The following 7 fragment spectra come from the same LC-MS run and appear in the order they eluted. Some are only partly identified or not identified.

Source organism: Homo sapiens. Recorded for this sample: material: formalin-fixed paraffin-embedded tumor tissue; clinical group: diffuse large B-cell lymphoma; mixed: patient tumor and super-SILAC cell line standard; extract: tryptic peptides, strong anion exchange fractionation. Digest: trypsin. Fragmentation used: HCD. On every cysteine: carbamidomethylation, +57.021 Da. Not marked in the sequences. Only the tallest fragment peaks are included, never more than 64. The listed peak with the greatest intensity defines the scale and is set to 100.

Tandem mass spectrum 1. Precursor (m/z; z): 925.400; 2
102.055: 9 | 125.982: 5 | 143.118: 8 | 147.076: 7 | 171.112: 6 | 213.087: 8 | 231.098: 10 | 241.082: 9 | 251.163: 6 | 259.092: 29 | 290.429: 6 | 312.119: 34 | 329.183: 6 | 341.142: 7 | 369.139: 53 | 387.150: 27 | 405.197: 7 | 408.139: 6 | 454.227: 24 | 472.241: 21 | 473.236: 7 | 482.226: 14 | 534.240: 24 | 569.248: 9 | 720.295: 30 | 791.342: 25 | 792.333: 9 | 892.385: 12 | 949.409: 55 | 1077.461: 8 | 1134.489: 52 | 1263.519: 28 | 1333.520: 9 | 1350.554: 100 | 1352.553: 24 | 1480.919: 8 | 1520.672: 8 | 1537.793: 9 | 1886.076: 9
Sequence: Q[Deamidated]EAGISEGQGTAGEEEEK
Est. probability: 99%
Matched peaks: 102.055 a1 | 143.118 internal GI-CO | 171.112 internal GI | 231.098 a2 | 241.082 b2-H2O | 259.092 b2 | 312.119 b3-H2O | 329.183 internal AGIS | 369.139 b4-H2O | 387.150 b4 | 405.197 y3 | 482.226 b5-H2O | 534.240 y4 | 569.248 b6-H2O | 720.295 y6 | 791.342 y7 | 892.385 y8 | 949.409 y9 | 1077.461 y10 | 1134.489 y11 | 1263.519 y12 | 1333.520 y13-NH3 | 1350.554 y13 | 1520.672 y15

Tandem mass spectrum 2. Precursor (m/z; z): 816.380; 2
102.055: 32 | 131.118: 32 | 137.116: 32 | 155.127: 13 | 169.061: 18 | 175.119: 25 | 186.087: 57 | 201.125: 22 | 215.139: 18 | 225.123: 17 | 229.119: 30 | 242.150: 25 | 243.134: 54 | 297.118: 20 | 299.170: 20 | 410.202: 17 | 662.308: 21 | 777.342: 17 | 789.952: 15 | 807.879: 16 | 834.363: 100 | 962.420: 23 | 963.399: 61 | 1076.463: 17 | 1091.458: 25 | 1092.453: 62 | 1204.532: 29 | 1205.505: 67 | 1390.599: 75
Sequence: LQGQ[Deamidated]LEQGDDTAAER
Est. probability: 85%
Other candidates: LQGQLEQ[Deamidated]GDDTAAER (15%)
Matched peaks (first sequence): 102.055 imm E | 175.119 y1 | 186.087 internal QG | 215.139 internal Q[Deamidated]L-CO | 225.123 b2-NH3 | 242.150 b2 | 243.134 internal Q[Deamidated]L | 299.170 b3 | 410.202 b4-H2O | 662.308 y6 | 777.342 y7 | 807.879 parent-NH3++ | 834.363 y8 | 962.420 y9 | 1091.458 y10 | 1204.532 y11 | 1390.599 y13

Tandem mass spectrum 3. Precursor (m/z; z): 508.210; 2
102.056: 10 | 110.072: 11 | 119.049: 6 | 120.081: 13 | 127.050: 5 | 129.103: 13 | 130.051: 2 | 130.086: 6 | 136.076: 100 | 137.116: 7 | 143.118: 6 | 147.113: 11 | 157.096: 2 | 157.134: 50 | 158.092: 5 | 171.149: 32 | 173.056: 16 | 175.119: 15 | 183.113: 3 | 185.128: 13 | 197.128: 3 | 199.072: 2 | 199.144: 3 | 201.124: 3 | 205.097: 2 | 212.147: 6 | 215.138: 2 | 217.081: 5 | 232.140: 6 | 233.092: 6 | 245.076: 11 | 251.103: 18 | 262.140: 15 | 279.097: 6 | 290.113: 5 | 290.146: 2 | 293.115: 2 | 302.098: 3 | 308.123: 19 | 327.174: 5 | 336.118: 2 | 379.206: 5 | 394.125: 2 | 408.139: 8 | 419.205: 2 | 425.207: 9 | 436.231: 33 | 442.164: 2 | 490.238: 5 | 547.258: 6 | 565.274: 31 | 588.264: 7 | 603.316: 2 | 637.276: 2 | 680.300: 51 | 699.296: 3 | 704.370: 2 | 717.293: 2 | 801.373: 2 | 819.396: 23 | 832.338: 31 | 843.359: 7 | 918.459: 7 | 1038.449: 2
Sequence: GN[Deamidated]YDEGFGR
Est. probability: 99%
Matched peaks: 102.056 imm E | 120.081 imm F | 136.076 imm Y | 158.092 y1-NH3 | 173.056 b2 | 175.119 y1 | 205.097 internal GF | 217.081 internal DE-CO | 232.140 y2 | 245.076 internal DE | 251.103 internal N[Deamidated]Y-CO | 279.097 internal N[Deamidated]Y | 302.098 internal DEG | 308.123 a3 | 336.118 b3 | 379.206 y3 | 394.125 internal N[Deamidated]YD | 408.139 internal YDE | 419.205 y4-NH3 | 436.231 y4 | 547.258 y5-H2O | 565.274 y5 | 680.300 y6 | 843.359 y7

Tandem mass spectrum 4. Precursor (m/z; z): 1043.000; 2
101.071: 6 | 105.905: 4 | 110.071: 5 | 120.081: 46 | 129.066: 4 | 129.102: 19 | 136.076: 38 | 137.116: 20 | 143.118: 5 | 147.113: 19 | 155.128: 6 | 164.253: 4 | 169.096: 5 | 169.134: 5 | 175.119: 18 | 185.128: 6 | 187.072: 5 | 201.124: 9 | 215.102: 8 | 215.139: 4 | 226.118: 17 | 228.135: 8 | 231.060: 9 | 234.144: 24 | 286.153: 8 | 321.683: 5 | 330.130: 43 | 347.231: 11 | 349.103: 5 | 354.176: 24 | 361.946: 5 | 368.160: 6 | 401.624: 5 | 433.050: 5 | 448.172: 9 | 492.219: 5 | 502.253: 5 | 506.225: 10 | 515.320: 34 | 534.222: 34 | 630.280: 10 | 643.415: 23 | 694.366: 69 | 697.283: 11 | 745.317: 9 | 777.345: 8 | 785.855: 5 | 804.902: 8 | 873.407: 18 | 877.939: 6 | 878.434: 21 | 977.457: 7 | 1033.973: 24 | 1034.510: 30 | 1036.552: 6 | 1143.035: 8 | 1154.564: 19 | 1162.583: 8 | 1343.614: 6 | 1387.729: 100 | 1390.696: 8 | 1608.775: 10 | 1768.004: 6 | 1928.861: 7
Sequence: DDVFGYPQQFEDKPALSK selected as M+1
Est. probability: 90%
Matched peaks: 101.071 imm Q | 120.081 imm F | 129.102 y1-H2O | 136.076 imm Y | 147.113 y1 | 169.096 internal PA | 185.128 internal AL | 201.124 internal LS | 215.102 internal DV | 226.118 internal PQ | 231.060 b2 | 234.144 y2 | 330.130 b3 | 347.231 y3 | 354.176 internal PQQ | 368.160 internal FGY | 506.225 a5 | 515.320 y5 | 534.222 b5 | 643.415 y6 | 694.366 y12++ | 697.283 b6 | 745.317 internal PQQFED | 877.939 y15++ | 878.434 y15++ isotope | 1387.729 y12

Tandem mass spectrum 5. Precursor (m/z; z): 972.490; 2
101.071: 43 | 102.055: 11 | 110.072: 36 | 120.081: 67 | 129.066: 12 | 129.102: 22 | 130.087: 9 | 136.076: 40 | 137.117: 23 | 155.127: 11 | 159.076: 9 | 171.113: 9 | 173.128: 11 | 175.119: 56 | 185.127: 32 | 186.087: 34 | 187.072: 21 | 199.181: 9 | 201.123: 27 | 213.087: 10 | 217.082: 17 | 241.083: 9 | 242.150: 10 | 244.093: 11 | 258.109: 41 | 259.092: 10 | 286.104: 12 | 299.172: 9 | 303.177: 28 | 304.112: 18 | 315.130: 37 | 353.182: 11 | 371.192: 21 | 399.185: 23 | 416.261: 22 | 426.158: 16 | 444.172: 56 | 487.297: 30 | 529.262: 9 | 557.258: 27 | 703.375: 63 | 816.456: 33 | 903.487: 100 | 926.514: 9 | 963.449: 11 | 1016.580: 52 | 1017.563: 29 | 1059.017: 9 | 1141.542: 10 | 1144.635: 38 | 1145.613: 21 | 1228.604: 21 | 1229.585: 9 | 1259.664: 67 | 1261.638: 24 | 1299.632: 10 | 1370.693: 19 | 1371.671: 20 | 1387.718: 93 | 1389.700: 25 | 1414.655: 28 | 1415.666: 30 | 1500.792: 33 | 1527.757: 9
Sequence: GQ[Deamidated]QEIQDQLSLSEALQR
Est. probability: 65%
Other candidates: GQQ[Deamidated]EIQDQLSLSEALQR (30%)
Matched peaks (first sequence): 101.071 imm Q | 102.055 imm E | 159.076 a2 | 173.128 internal LS-CO | 175.119 y1 | 185.127 internal AL | 187.072 b2 | 201.123 internal LS | 217.082 internal SE | 242.150 internal IQ | 244.093 internal QD | 258.109 internal Q[Deamidated]Q | 303.177 y2 | 315.130 b3 | 353.182 internal QEI-H2O | 371.192 internal QEI | 416.261 y3 | 426.158 b4-H2O | 444.172 b4 | 487.297 y4 | 529.262 a5 | 557.258 b5 | 703.375 y6 | 816.456 y7 | 903.487 y8 | 1016.580 y9 | 1144.635 y10 | 1259.664 y11 | 1370.693 y12-NH3 | 1387.718 y12 | 1500.792 y13

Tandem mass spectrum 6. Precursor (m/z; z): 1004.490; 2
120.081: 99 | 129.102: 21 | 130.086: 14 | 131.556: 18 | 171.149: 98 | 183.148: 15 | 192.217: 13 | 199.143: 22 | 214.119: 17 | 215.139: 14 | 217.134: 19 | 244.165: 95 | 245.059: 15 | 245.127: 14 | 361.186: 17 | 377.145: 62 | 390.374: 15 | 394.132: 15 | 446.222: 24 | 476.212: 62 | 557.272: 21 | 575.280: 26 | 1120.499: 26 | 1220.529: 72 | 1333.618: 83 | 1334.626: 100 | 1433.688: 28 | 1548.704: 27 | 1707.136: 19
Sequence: VVGGFDVLTAMENVESDPK selected as M+1
Est. probability: 80%
Other candidates: VVGGFDVLTAMEN[Deamidated]VESDPK (5%)
Matched peaks (first sequence): 120.081 imm F | 129.102 y1-H2O | 130.086 y1-NH3 | 171.149 a2 | 199.143 b2 | 214.119 internal NV | 215.139 internal LT | 244.165 y2 | 361.186 internal VGGF | 377.145 internal GGFD | 446.222 y4 | 557.272 b6-H2O | 575.280 b6 | 1220.529 y11 | 1333.618 y12 | 1334.626 y12 isotope

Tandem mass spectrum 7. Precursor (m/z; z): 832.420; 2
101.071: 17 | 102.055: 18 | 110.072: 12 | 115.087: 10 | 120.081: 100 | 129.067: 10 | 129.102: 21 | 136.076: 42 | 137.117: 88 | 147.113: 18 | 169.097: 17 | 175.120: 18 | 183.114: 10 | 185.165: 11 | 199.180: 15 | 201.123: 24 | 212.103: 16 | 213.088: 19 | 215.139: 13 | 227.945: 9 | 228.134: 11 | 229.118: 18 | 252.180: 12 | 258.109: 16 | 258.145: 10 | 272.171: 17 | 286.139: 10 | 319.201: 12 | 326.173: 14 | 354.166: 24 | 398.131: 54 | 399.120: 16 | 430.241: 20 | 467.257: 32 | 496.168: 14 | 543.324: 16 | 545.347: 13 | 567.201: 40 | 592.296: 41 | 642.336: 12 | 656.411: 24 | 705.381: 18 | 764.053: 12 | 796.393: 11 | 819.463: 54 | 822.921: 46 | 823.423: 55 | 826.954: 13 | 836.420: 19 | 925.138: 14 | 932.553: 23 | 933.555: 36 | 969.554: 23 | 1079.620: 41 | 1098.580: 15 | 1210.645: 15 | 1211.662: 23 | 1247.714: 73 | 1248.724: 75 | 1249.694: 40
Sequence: Q[Deamidated]DGDPAFLYLLSAPR
Est. probability: 60%
Other candidates: QDGDPAFLYLLSAPR selected as M+1 (40%)
Matched peaks (first sequence): 102.055 a1 | 120.081 imm F | 136.076 imm Y | 175.120 y1 | 272.171 y2 | 399.120 b4-H2O | 430.241 y4 | 496.168 b5-H2O | 543.324 y5 | 567.201 b6-H2O | 656.411 y6 | 819.463 y7 | 823.423 parent-H2O++ | 932.553 y8 | 1079.620 y9 | 1247.714 y11 | 1248.724 y11 isotope